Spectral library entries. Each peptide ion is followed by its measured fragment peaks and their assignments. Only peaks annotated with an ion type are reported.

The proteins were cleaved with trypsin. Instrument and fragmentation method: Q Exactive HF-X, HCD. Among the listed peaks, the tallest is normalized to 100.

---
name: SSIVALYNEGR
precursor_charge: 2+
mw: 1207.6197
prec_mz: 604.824
Mz: [102.057,136.078,173.131,175.074,175.121,201.125,232.143,270.148,284.201,288.159,387.232,475.231,638.297,751.383,822.421,921.490]
intensity: [7.4,12.4,10.6,8.8,24.1,8.9,9.9,62.7,8.3,34.8,9.6,15.2,52.1,48.7,100.0,54.9]
assignment: ["imm E","imm Y","SI-CO internal","b2","y1","SI internal","y2","b3-H2O","IVA internal","b3","b4","y4","y5","y6","y7","y8"]
Estimated confidence: 99%

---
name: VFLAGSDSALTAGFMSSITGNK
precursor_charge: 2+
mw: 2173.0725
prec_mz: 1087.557
Mz: [120.083,129.104,219.152,247.147,261.161,318.181,331.129,332.201,360.233,419.230,431.273,532.319,619.350,690.355,706.383,777.380,830.413,837.425,848.424,984.492,1041.516,1112.553,1213.603,1326.689,1397.721,1484.762,1599.790,1743.846]
intensity: [19.6,11.4,36.2,100.0,15.8,30.5,10.3,11.8,58.0,57.1,13.6,12.1,19.6,9.0,31.3,9.2,14.1,28.4,14.8,15.6,77.5,50.2,74.3,41.6,17.7,17.6,11.0,19.2]
assignment: ["imm F","y1-H2O","a2","b2","y2","y3","AGSD internal","FLA internal","b3","y4","b4","y5","y6","b7","y7","b8","b9-H2O","y8","b9","y9","y10","y11","y12","y13","y14","y15","y16","y18"]
Estimated confidence: 99%

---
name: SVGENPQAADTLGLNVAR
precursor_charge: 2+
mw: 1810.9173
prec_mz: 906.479
Mz: [159.115,175.121,187.074,187.110,226.121,244.132,246.159,297.161,301.118,340.165,345.229,355.165,373.176,459.276,469.209,470.193,487.220,572.360,629.381,654.859,663.371,695.308,720.394,742.468,783.369,843.517,958.542,1029.582,1100.620,1228.679,1325.735,1439.779]
intensity: [17.2,13.4,15.1,14.1,22.6,10.9,12.3,10.2,33.0,6.0,5.8,6.6,9.6,15.9,9.6,10.1,16.9,7.1,36.2,8.6,69.2,6.1,10.0,12.3,8.3,25.4,36.5,59.3,45.9,11.5,100.0,11.1]
assignment: ["a2","y1","GE internal","b2","b3-H2O","b3","y2","PQA internal","GEN internal","NPQ internal","y3","b4-H2O","b4","y4","b5-H2O","b5-NH3","b5","y5","y6","y13-NH3²⁺","y13²⁺","b7-NH3","y14²⁺","y7","b8","y8","y9","y10","y11","y12","y13","y14"]
Estimated confidence: 99%

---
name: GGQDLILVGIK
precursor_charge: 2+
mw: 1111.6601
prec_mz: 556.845
Mz: [101.073,115.052,129.104,130.088,147.115,186.090,199.183,215.117,227.178,243.112,244.094,260.200,317.222,341.114,342.207,358.139,383.271,416.292,443.230,455.293,471.226,490.817,529.377,642.463,755.548,870.577]
intensity: [66.2,47.3,20.4,22.4,49.6,14.9,13.6,12.2,12.5,31.6,16.5,12.5,85.6,15.5,19.5,31.0,14.7,56.6,15.0,11.1,15.1,36.3,89.4,100.0,50.2,85.9]
assignment: ["imm Q","b2","y1-H2O","y1-NH3","y1","GQ internal","LI-CO internal","a3","LI internal","b3","QD internal","y2","y3","b4-NH3","DLI internal","b4","ILVG internal","y4","a5","DLIL internal","b5","y9-H2O²⁺","y5","y6","y7","y8"]
Estimated confidence: 99%

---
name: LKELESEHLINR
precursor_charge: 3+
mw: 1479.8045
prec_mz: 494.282
Mz: [102.057,110.073,175.121,242.190,289.166,326.702,371.236,402.251,434.740,456.586,490.258,499.262,515.337,555.806,611.325,620.328,652.397,684.376,868.474,997.520]
intensity: [26.5,47.2,32.2,27.6,30.8,41.7,16.8,68.1,30.2,40.8,25.0,32.4,73.7,60.7,100.0,83.0,52.0,48.5,44.6,31.7]
assignment: ["imm E","imm H","y1","b2","y2","y5²⁺","b3","y3","y7²⁺","y11³⁺","y8-H2O²⁺","y8²⁺","y4","y9²⁺","y10-H2O²⁺","y10²⁺","y5","y11²⁺","y7","y8"]
Estimated confidence: 99%

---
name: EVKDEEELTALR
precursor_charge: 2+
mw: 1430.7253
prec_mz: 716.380
Mz: [175.121,201.126,229.121,271.180,288.207,359.245,454.235,460.295,472.247,573.379,593.812,602.323,651.857,702.424,707.374,831.468,960.511,1075.541,1203.642]
intensity: [35.6,21.9,7.2,8.1,57.2,7.4,13.3,11.7,6.7,10.9,6.7,69.4,13.6,17.5,100.0,16.2,21.2,50.0,14.9]
assignment: ["y1","a2","b2","y2-NH3","y2","y3","b4-H2O","y4","b4","y5","y10-NH3²⁺","y10²⁺","y11²⁺","y6","p-H2O²⁺","y7","y8","y9","y10"]
Estimated confidence: 99%